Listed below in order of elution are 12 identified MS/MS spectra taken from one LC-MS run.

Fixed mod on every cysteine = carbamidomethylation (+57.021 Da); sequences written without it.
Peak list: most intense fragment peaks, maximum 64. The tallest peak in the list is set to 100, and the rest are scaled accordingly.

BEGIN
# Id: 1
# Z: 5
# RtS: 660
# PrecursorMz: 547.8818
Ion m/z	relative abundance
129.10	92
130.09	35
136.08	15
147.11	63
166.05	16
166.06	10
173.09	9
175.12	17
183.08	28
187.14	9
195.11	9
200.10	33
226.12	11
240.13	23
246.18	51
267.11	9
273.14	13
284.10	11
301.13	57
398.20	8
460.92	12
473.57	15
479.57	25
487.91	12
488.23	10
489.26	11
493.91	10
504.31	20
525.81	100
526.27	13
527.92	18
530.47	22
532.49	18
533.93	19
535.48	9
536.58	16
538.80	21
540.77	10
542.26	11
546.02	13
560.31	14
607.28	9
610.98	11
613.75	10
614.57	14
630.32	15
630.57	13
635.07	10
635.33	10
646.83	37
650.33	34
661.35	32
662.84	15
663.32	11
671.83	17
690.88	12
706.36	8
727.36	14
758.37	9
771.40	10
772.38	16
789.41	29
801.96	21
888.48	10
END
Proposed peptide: AQEKVHEM(+15.99)EKEHLNKVQTANEVK
Confidence: 90%
Mass error: +0.7 ppm; Backbone bonds with an ion: 10 of 22; Protein match: Kinesin-1 heavy chain (KIF5B, P33176); Protein positions: 676-698; Observed mass: 2734.373 Da
Ions assigned:
y1-H2O: 129.10
y1-NH3: 130.09
y1: 147.11
b2-NH3: 183.08
b2: 200.10
y2: 246.18
y12 3+: 460.92
y4: 489.26
y5: 560.31
y6: 661.35
y12 2+: 690.88
y18 3+: 727.36
y7-H2O: 771.40
y7-NH3: 772.38
y7: 789.41
y8: 888.48

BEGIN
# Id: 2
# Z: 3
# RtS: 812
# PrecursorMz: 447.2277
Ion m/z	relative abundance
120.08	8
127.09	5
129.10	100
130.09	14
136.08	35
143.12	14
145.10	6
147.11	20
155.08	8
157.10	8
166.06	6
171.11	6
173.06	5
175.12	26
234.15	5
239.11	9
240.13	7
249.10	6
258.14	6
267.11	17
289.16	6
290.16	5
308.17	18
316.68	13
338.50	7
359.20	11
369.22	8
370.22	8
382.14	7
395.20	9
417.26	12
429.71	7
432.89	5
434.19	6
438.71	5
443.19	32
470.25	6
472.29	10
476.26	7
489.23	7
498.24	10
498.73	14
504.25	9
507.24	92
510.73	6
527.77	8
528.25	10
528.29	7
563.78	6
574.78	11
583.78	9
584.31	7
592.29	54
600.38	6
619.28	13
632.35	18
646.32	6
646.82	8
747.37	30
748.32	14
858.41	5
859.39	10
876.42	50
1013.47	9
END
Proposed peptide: (+43.01)-LGIHEDSQNRK
Confidence: 99%
Mass error: -2.1 ppm; Backbone bonds with an ion: 8 of 10; Protein match: Heat shock protein HSP 90-alpha (HSP90AA1, P07900); Protein positions: 447-457; Observed mass: 1338.661 Da
Ions assigned:
a1: 129.10
y1-NH3: 130.09
internal GI-CO: 143.12
y1: 147.11
b1: 157.10
internal GI: 171.11
internal HE-CO: 239.11
internal HE-H2O: 249.10
internal HE: 267.11
internal GIH: 308.17
y5 2+: 316.68
y8 3+: 338.50
internal HED: 382.14
y10 3+: 395.20
y3: 417.26
y7-H2O 2+: 429.71
y7 2+: 438.71
y8-H2O 2+: 498.24
y8-NH3 2+: 498.73
y8 2+: 507.24
y4-NH3: 528.29
y9 2+: 563.78
y10-NH3 2+: 583.78
y10 2+: 592.29
y5: 632.35
y6: 747.37
y7-H2O: 858.41
y7-NH3: 859.39
y7: 876.42
y8: 1013.47

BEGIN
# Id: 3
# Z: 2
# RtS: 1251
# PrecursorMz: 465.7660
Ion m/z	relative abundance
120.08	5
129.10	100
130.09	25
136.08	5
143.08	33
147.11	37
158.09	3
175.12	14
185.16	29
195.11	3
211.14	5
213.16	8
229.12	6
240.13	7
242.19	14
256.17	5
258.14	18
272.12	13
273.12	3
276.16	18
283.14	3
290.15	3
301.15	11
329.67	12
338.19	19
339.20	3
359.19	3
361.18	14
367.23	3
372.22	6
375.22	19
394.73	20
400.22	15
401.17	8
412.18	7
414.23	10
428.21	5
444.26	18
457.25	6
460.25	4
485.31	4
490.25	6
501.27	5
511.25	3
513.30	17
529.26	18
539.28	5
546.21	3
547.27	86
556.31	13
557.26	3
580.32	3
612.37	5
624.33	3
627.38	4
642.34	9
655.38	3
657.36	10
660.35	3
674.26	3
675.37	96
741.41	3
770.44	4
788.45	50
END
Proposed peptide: (+43.01)-VLKGDVEK
Confidence: 99%
Mass error: -0.8 ppm; Backbone bonds with an ion: 7 of 7; Protein match: Actin-related protein 2 (ACTR2, P61160); Protein positions: 329-336; Observed mass: 929.517 Da
Ions assigned:
y1-H2O: 129.10
y1-NH3: 130.09
b1: 143.08
y1: 147.11
internal VE: 229.12
internal LK: 242.19
b2: 256.17
y2-H2O: 258.14
internal GDV: 272.12
y2: 276.16
internal KGD: 301.15
y6-NH3 2+: 329.67
y6 2+: 338.19
b3-NH3: 367.23
y3: 375.22
y7 2+: 394.73
internal KGDV: 400.22
internal GDVE: 401.17
internal LKGD: 414.23
parent-NH3 2+: 457.25
y4: 490.25
y5-H2O: 529.26
b5-NH3: 539.28
y5: 547.27
b5: 556.31
a6: 627.38
b6: 655.38
y6-H2O: 657.36
y6: 675.37
y7-H2O: 770.44
y7: 788.45

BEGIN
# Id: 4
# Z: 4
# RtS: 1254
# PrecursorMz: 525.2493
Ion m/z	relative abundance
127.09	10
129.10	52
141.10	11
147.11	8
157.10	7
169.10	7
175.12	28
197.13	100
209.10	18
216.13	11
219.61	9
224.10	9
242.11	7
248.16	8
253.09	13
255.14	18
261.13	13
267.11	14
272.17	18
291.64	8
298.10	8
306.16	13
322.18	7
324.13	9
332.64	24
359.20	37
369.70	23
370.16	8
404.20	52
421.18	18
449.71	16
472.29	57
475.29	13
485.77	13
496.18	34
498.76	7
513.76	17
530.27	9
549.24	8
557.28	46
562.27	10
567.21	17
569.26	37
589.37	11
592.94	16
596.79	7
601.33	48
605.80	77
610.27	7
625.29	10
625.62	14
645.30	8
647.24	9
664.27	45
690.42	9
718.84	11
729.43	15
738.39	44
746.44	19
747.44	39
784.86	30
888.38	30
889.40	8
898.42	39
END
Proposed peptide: (-17.03)-QLPAHDQDPSKCHELSPR
Confidence: 99%
Mass error: -0.8 ppm; Backbone bonds with an ion: 15 of 17; Protein match: Testin (TES, Q9UGI8); Protein positions: 153-170; Observed mass: 2096.968 Da
Ions assigned:
internal PA-CO: 141.10
internal PA: 169.10
y1: 175.12
a2: 197.13
internal AH: 209.10
internal SK: 216.13
internal HD: 253.09
y2-NH3: 255.14
internal HE: 267.11
y2: 272.17
internal CH: 298.10
internal PAH: 306.16
b3: 322.18
y3: 359.20
y6 2+: 369.70
y10 3+: 404.20
internal PAHD: 421.18
y7 2+: 449.71
y4: 472.29
internal HDQD: 496.18
y8 2+: 513.76
b5: 530.27
internal PAHDQ: 549.24
y9 2+: 557.28
y14 3+: 569.26
y15 3+: 592.94
y10-H2O 2+: 596.79
y5: 601.33
y10 2+: 605.80
internal PSKCH: 610.27
y16 3+: 625.29
y16 3+ isotope: 625.62
b6: 645.30
internal PAHDQD: 664.27
y12-NH3 2+: 718.84
y6: 738.39
y13 2+: 784.86
b8: 888.38
y7: 898.42

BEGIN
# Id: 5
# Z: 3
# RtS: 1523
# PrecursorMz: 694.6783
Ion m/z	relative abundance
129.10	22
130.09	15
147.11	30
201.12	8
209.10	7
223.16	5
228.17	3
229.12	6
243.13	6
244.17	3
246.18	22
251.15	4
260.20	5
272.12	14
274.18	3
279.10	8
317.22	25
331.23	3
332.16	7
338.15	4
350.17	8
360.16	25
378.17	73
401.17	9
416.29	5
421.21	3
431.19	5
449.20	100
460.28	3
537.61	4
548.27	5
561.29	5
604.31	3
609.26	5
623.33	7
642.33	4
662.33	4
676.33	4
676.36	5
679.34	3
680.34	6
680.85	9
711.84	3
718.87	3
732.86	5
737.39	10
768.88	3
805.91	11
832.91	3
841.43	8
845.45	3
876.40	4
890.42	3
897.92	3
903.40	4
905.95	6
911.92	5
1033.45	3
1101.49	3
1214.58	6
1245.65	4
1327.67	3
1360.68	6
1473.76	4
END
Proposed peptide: (+43.01)-DLEAHIDSANKNRDEAIK
Confidence: 99%
Mass error: -0.3 ppm; Backbone bonds with an ion: 11 of 17; Protein match: Myosin-9 (MYH9, P35579); Protein positions: 1621-1638; Observed mass: 2081.013 Da
Ions assigned:
y1-H2O: 129.10
y1-NH3: 130.09
y1: 147.11
y2: 260.20
b2: 272.12
y3: 331.23
internal EAH: 338.15
b3: 401.17
y4: 460.28
y15 3+: 561.29
y16 3+: 604.31
b5: 609.26
y11 2+: 623.33
y12 2+: 680.85
y13 2+: 737.39
y14 2+: 805.91
y15 2+: 841.43
y7: 845.45
b15 2+: 876.40
b16-NH3 2+: 903.40
y16 2+: 905.95
b16 2+: 911.92
y11: 1245.65
y12: 1360.68
y13: 1473.76

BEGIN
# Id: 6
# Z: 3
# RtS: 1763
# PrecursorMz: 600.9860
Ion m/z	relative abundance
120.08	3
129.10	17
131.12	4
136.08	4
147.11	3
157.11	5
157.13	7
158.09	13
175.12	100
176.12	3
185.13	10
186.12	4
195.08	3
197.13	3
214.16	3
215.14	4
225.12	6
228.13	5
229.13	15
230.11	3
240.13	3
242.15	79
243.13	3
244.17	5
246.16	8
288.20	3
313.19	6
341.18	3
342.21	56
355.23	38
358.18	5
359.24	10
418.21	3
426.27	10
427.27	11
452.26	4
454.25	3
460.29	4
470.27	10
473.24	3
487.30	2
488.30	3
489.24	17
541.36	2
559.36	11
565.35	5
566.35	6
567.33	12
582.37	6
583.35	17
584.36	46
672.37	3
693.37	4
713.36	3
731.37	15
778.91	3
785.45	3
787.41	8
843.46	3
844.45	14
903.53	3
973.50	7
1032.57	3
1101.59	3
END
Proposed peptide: (+43.01)-ALTEKNKELEIAQDR
Confidence: 99%
Mass error: -0.9 ppm; Backbone bonds with an ion: 9 of 14; Protein match: Nucleoprotein TPR (TPR, P12270); Protein positions: 91-105; Observed mass: 1799.936 Da
Ions assigned:
y1-H2O: 157.11
y1-NH3: 158.09
y1: 175.12
b2: 228.13
internal IAQ: 313.19
y3: 418.21
internal TEKN: 473.24
y4: 489.24
y11 2+: 672.37
y6-H2O: 713.36
y6: 731.37
y13 2+: 787.41
y7: 844.45
y8: 973.50
y9: 1101.59

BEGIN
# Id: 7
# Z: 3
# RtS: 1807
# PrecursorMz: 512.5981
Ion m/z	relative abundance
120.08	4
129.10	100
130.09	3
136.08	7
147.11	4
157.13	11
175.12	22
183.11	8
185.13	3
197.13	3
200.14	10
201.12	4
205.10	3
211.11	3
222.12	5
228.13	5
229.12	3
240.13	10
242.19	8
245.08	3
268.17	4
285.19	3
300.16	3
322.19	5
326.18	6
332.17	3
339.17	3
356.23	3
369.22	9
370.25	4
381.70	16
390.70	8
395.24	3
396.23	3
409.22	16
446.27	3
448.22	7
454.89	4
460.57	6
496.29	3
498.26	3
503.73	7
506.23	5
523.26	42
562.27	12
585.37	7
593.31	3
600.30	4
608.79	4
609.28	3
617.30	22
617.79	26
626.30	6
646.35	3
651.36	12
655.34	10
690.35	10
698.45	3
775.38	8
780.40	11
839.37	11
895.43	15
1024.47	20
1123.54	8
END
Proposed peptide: (+43.01)-LKQVEDEKNSFR
Confidence: 99%
Mass error: -1.0 ppm; Backbone bonds with an ion: 11 of 11; Protein match: Myosin-9 (MYH9, P35579); Protein positions: 1331-1342; Observed mass: 1534.772 Da
Ions assigned:
immonium F: 120.08
a1: 129.10
y1: 175.12
internal QV-CO: 200.14
internal VE-CO: 201.12
internal VE-H2O: 211.11
internal QV: 228.13
internal VE: 229.12
internal ED: 245.08
b2-NH3: 268.17
b2: 285.19
y2: 322.19
y5 2+: 326.18
internal KQV: 356.23
y6-H2O 2+: 381.70
y6 2+: 390.70
b3-H2O: 395.24
b3-NH3: 396.23
y3: 409.22
y7 2+: 448.22
y11 3+: 460.57
b8-H2O 2+: 498.26
y8-H2O 2+: 503.73
y4-NH3: 506.23
y4: 523.26
y9 2+: 562.27
y10-H2O 2+: 617.30
y10-NH3 2+: 617.79
y10 2+: 626.30
y5: 651.36
y11 2+: 690.35
y6: 780.40
y7: 895.43
y8: 1024.47
y9: 1123.54

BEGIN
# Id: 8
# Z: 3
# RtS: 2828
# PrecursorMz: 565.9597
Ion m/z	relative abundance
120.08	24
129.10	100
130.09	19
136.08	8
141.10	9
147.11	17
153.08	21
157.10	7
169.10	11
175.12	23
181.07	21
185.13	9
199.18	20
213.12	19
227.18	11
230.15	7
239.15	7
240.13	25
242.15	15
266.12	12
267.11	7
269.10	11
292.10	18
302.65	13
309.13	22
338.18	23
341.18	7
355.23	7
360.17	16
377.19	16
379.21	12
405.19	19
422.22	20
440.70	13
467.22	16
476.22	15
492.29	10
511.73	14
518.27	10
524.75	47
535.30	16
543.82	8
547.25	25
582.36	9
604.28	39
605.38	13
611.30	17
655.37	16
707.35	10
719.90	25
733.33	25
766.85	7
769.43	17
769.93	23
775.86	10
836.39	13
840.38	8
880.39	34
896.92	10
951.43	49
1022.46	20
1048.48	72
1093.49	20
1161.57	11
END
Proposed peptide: (+43.01)-HQLILPAFEHEYR
Confidence: 99%
Mass error: +2.6 ppm; Backbone bonds with an ion: 12 of 12; Protein match: mRNA (2'-O-methyladenosine-N(6)-)-methyltransferase (PCIF1, Q9H4Z3); Protein positions: 607-619; Observed mass: 1694.857 Da
Ions assigned:
immonium F: 120.08
immonium Y: 136.08
internal PA-CO: 141.10
a1: 153.08
internal PA: 169.10
y1: 175.12
b1: 181.07
internal LI-CO: 199.18
internal LI: 227.18
internal QL: 242.15
internal EH: 267.11
b2-NH3: 292.10
y4 2+: 302.65
b2: 309.13
y2: 338.18
internal QLI: 355.23
b3-NH3: 405.19
b3: 422.22
y6 2+: 440.70
y3: 467.22
y7 2+: 476.22
b4-NH3: 518.27
y8 2+: 524.75
b4: 535.30
y4: 604.28
y5: 733.33
y6: 880.39
y7: 951.43
y8: 1048.48
y9: 1161.57

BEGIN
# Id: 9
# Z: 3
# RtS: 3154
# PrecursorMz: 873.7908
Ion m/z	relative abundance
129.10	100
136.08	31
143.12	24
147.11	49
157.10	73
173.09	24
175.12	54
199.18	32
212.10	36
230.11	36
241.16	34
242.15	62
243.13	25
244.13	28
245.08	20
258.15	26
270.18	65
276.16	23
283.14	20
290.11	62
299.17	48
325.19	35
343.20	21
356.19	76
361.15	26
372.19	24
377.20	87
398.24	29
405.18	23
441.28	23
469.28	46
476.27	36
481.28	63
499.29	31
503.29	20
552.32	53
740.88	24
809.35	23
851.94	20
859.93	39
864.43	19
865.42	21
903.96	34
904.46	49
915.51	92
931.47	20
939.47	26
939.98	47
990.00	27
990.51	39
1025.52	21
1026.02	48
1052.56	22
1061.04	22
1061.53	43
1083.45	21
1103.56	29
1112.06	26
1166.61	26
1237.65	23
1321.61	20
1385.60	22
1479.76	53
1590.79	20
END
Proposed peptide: (+43.01)-LLQTAATAAQQGGQANHPTAAVVTEK
Confidence: 99%
Mass error: +3.6 ppm; Backbone bonds with an ion: 17 of 25; Protein match: Signal transducer and activator of transcription 3 (STAT3, P40763); Protein positions: 115-140; Observed mass: 2618.351 Da
Ions assigned:
a1: 129.10
y1: 147.11
b1: 157.10
internal TA: 173.09
internal QT-H2O: 212.10
internal QT: 230.11
internal LQ: 242.15
internal TAA: 244.13
y2-H2O: 258.15
b2: 270.18
y2: 276.16
internal LQT-H2O: 325.19
internal LQT: 343.20
internal QTAA: 372.19
y3: 377.20
b3: 398.24
y4: 476.27
b4-H2O: 481.28
b4: 499.29
b5-H2O: 552.32
y17-NH3 2+: 859.93
y18 2+: 903.96
y18 2+ isotope: 904.46
y9: 915.51
y19 2+: 939.47
y19 2+ isotope: 939.98
y20 2+: 990.00
y20 2+ isotope: 990.51
y21 2+: 1025.52
y21 2+ isotope: 1026.02
y10: 1052.56
y22 2+: 1061.04
y22 2+ isotope: 1061.53
y11: 1166.61
y12: 1237.65
y15: 1479.76
y16-NH3: 1590.79

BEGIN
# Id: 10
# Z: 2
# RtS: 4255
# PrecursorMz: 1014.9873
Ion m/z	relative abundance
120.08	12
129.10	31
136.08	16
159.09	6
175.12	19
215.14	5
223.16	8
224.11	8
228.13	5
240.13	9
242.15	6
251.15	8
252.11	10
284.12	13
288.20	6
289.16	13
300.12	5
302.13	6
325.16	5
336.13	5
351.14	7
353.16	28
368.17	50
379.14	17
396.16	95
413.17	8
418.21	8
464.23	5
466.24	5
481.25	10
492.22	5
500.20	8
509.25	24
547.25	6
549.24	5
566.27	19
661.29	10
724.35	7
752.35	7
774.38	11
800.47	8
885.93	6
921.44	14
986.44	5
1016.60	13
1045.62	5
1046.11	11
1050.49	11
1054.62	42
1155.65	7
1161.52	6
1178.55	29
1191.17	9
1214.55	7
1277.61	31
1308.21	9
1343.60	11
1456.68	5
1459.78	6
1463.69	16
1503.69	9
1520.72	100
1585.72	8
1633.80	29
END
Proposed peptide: (+43.01)-TNHIGWVQEFLNEENR
Confidence: 99%
Mass error: +7.4 ppm; Backbone bonds with an ion: 14 of 15; Protein match: Formin-like protein 1 (FMNL1, O95466); Protein positions: 130-145; Observed mass: 2027.960 Da
Ions assigned:
immonium F: 120.08
immonium W: 159.09
y1: 175.12
internal HI-CO: 223.16
internal NH-CO: 224.11
internal VQ: 228.13
internal HI: 251.15
internal NH: 252.11
y2: 289.16
a3: 368.17
b3-NH3: 379.14
b3: 396.16
y3: 418.21
a4: 481.25
b4-NH3: 492.22
b4: 509.25
y4: 547.25
b5-NH3: 549.24
b5: 566.27
y5: 661.29
a6: 724.35
b6: 752.35
y6: 774.38
y14 2+: 885.93
y7: 921.44
y8: 1050.49
y9-NH3: 1161.52
y9: 1178.55
y10: 1277.61
y11: 1463.69
y12-NH3: 1503.69
y12: 1520.72
y13: 1633.80

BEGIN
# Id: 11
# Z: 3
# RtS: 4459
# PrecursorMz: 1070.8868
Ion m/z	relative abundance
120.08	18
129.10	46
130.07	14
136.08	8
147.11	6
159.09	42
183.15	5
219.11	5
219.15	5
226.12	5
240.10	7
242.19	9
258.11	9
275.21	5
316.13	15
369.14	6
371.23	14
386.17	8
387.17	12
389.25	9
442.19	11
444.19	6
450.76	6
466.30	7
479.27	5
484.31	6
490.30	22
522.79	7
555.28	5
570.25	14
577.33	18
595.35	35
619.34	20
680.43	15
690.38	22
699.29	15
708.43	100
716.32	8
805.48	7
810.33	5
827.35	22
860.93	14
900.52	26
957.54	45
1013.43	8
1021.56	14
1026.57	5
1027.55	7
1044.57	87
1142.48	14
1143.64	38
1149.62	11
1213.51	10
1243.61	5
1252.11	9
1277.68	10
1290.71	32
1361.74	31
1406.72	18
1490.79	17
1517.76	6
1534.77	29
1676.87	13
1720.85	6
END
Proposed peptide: (-17.03)-QLLKELPSEQQEQWEAFVSGPLAETNKK
Confidence: 99%
Mass error: +4.4 ppm; Backbone bonds with an ion: 22 of 27; Protein match: Serine/threonine-protein phosphatase 6 regulatory subunit 1 (PPP6R1, Q9UPN7); Protein positions: 489-516; Observed mass: 3209.639 Da
Ions assigned:
immonium F: 120.08
y1-H2O: 129.10
y1: 147.11
immonium W: 159.09
internal AF: 219.11
internal EQ-H2O: 240.10
internal LK: 242.19
internal EQ: 258.11
y2: 275.21
internal WE: 316.13
internal LKE: 371.23
internal EQQ: 386.17
internal WEA: 387.17
y3: 389.25
internal PSEQ: 442.19
internal EQW: 444.19
y8 2+: 450.76
b4: 466.30
y9 2+: 479.27
internal LLKE: 484.31
y4: 490.30
y10 2+: 522.79
internal PSEQQ: 570.25
b5-H2O: 577.33
b5: 595.35
y5: 619.34
a6: 680.43
y6: 690.38
internal PSEQQE: 699.29
b6: 708.43
b7: 805.48
b14 2+: 860.93
y8: 900.52
y9: 957.54
b9: 1021.56
y10-H2O: 1026.57
y10-NH3: 1027.55
y10: 1044.57
y11: 1143.64
b10: 1149.62
y22-NH3 2+: 1243.61
y22 2+: 1252.11
b11: 1277.68
y12: 1290.71
y13: 1361.74
b12: 1406.72
y14: 1490.79
b13-NH3: 1517.76
b13: 1534.77
y15: 1676.87
b14: 1720.85

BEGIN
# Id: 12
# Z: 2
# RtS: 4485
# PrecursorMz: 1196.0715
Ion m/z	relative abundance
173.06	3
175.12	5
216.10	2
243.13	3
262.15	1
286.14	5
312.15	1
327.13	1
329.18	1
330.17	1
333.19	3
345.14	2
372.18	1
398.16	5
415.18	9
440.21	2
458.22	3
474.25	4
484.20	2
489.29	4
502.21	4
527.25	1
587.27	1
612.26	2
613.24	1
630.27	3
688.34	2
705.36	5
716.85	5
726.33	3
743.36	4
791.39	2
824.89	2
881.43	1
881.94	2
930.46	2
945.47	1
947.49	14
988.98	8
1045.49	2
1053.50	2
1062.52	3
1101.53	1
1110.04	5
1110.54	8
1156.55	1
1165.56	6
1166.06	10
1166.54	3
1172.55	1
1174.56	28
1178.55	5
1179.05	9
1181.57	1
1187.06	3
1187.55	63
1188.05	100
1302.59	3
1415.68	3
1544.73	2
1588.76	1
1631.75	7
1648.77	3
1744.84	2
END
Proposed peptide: (+43.01)-ELESQISELQEDLESERASR
Confidence: 99%
Mass error: +3.6 ppm; Backbone bonds with an ion: 14 of 19; Protein match: Myosin-9 (MYH9, P35579); Protein positions: 1108-1127; Observed mass: 2390.128 Da
Ions assigned:
b1: 173.06
y1: 175.12
internal SQ: 216.10
internal LE: 243.13
y2: 262.15
b2: 286.14
internal LES-H2O: 312.15
internal ESQ-H2O: 327.13
internal SQI: 329.18
internal LES: 330.17
y3: 333.19
internal ESQ: 345.14
b3: 415.18
internal LESQ: 458.22
b4-H2O: 484.20
y4: 489.29
b4: 502.21
b5-H2O: 612.26
b5-NH3: 613.24
b5: 630.27
y6-NH3: 688.34
y6: 705.36
y12 2+: 716.85
b6-NH3: 726.33
b6: 743.36
y14 2+: 824.89
y15 2+: 881.43
y15 2+ isotope: 881.94
y8-NH3: 930.46
y16 2+: 945.47
y8: 947.49
y17 2+: 988.98
y9-NH3: 1045.49
y18 2+: 1053.50
y9: 1062.52
y19-NH3 2+: 1101.53
y19 2+: 1110.04
y19 2+ isotope: 1110.54
parent-H2O 2+: 1187.06
parent-NH3 2+: 1187.55
parent-NH3 2+ isotope: 1188.05
y11-NH3: 1302.59
y12-NH3: 1415.68
y13-NH3: 1544.73
y14-NH3: 1631.75
y14: 1648.77
y15-NH3: 1744.84

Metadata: Sample origin: Homo sapiens. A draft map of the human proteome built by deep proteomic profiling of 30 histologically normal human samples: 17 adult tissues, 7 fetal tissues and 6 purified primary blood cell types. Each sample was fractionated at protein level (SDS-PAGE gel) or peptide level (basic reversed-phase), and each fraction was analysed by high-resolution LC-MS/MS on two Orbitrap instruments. Recorded for this sample: clinical group: histologically normal; time: adult; material: natural killer cells; extract: basic reversed-phase peptide fractionation; method: basic reversed-phase fractionation, LTQ Orbitrap Elite; fraction: 17. Peptides were produced with trypsin as the protease. Fragmentation was done with HCD.